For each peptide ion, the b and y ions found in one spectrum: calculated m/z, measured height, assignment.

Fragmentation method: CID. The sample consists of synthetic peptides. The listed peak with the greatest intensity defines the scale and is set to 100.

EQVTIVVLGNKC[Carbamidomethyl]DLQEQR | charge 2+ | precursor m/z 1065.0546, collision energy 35
303.18;3 <y2>
357.18;4 <b3>
432.22;4 <y3>
458.22;1 <b4>
560.28;5 <y4>
571.31;4 <b5>
591.35;1 <b11(2+)>
624.29;3 <y10(2+)>
670.38;8 <b6>
671.36;3 <b12(2+)>
673.36;42 <y5>
680.84;2 <y11(2+)>
730.37;4 <y12(2+)>
769.45;6 <b7>
779.90;4 <y13(2+)>
785.42;1 <b14(2+)>
788.39;12 <y6>
836.45;8 <y14(2+)>
849.45;1 <b15(2+)>
882.53;5 <b8>
886.97;22 <y15(2+)>
936.50;11 <y16(2+)>
939.55;2 <b9>
948.42;30 <y7>
978.00;1 <b17(2+)>
1000.53;8 <y17(2+)>
1053.59;1 <b10>
1076.52;12 <y8>
1181.69;1 <b11>
1190.56;22 <y9>
1247.58;100 <y10>
1341.72;3 <b12>
1360.66;63 <y11>
1456.75;18 <b13>
1459.73;46 <y12>
1558.80;32 <y13>
1569.83;3 <b14>
1671.88;4 <y14>
1697.89;2 <b15>
1772.93;3 <y15>
1826.93;4 <b16>
1872.00;1 <y16>
1954.99;2 <b17>

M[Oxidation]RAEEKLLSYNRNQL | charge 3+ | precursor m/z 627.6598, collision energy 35
188.09;1 <b3(2+)>
260.16;2 <y2>
304.14;3 <b2>
322.68;1 <y5(2+)>
374.20;2 <y3>
375.18;3 <b3>
381.18;6 <b6(2+)>
404.21;1 <y6(2+)>
437.73;37 <b7(2+)>
447.73;1 <y7(2+)>
494.27;33 <b8(2+)>
504.22;23 <b4>
504.27;23 <y8(2+)>
530.30;10 <y4>
537.78;7 <b9(2+)>
560.81;6 <y9(2+)>
619.32;8 <b10(2+)>
633.27;18 <b5>
644.35;29 <y5>
676.34;4 <b11(2+)>
689.38;17 <y11(2+)>
754.39;13 <b12(2+)>
761.36;37 <b6>
789.42;4 <y13(2+)>
807.41;39 <y6>
811.41;19 <b13(2+)>
874.45;7 <b7>
875.44;22 <b14(2+)>
894.44;100 <y7>
987.53;2 <b8>
1007.53;46 <y8>
1074.56;1 <b9>
1120.61;8 <y9>
1237.62;1 <b10>
1351.67;1 <b11>

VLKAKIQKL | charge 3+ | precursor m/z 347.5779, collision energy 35
132.10;1 <y1>
171.13;1 <b3(2+)>
213.16;10 <b2>
251.17;5 <y4(2+)>
260.20;1 <y2>
315.22;1 <y5(2+)>
327.24;1 <b6(2+)>
341.25;4 <b3>
350.74;1 <y6(2+)>
388.26;2 <y3>
391.27;1 <b7(2+)>
412.29;1 <b4>
414.79;100 <y7(2+)>
455.32;7 <b8(2+)>
471.33;65 <y8(2+)>
501.34;3 <y4>
540.39;2 <b5>
629.43;1 <y5>
653.47;1 <b6>
700.47;3 <y6>
781.53;1 <b7>

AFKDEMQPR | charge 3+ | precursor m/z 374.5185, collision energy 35
136.59;4 <y2(2+)>
174.11;1 <b3(2+)>
175.12;7 <y1>
200.62;3 <y3(2+)>
219.11;20 <b2>
231.62;1 <b4(2+)>
266.14;5 <y4(2+)>
272.17;100 <y2>
296.14;3 <b5(2+)>
361.66;31 <b6(2+)>
388.17;2 <y6(2+)>
400.23;52 <y3>
425.69;42 <b7(2+)>
452.22;87 <y7(2+)>
462.23;6 <b4>
474.22;6 <b8(2+)>
525.76;51 <y8(2+)>
531.27;4 <y4>
591.28;9 <b5>
660.31;1 <y5>
722.32;10 <b6>
775.34;2 <y6>
850.38;1 <b7>

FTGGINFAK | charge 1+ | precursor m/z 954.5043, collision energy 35
306.14;2 <b3>
363.17;8 <b4>
365.22;19 <y3>
476.25;13 <b5>
479.26;65 <y4>
590.29;20 <b6>
592.35;10 <y5>
649.37;26 <y6>
706.39;100 <y7>
737.36;48 <b7>
807.44;18 <y8>
808.40;76 <b8>

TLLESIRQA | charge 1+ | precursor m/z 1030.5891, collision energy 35
328.22;1 <b3>
374.21;2 <y3>
457.27;5 <b4>
487.30;6 <y4>
544.30;6 <b5>
574.33;62 <y5>
657.38;6 <b6>
703.37;4 <y6>
813.48;73 <b7>
816.46;9 <y7>
929.54;3 <y8>
941.54;100 <b8>

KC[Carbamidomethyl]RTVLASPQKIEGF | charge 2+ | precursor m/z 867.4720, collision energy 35
289.13;1 <b2>
352.15;1 <y3>
415.24;1 <b7(2+)>
445.23;1 <b3>
453.24;1 <y8(2+)>
465.23;2 <y4>
507.28;1 <b9(2+)>
546.28;2 <b4>
571.31;7 <b10(2+)>
593.33;8 <y5>
594.83;1 <y11(2+)>
635.36;14 <b11(2+)>
645.35;7 <b5>
645.36;7 <y12(2+)>
691.90;59 <b12(2+)>
721.39;3 <y6>
723.41;2 <y13(2+)>
756.42;100 <b13(2+)>
758.43;18 <b6>
784.93;36 <b14(2+)>
803.42;21 <y14(2+)>
818.44;24 <y7>
829.47;32 <b7>
905.47;13 <y8>
916.50;20 <b8>
976.51;6 <y9>
1013.56;2 <b9>
1089.59;5 <y10>
1141.61;14 <b10>
1188.66;1 <y11>
1269.71;7 <b11>
1289.71;2 <y12>
1382.79;1 <b12>
1445.81;1 <y13>
1511.84;1 <b13>
1568.86;1 <b14>
1605.84;1 <y14>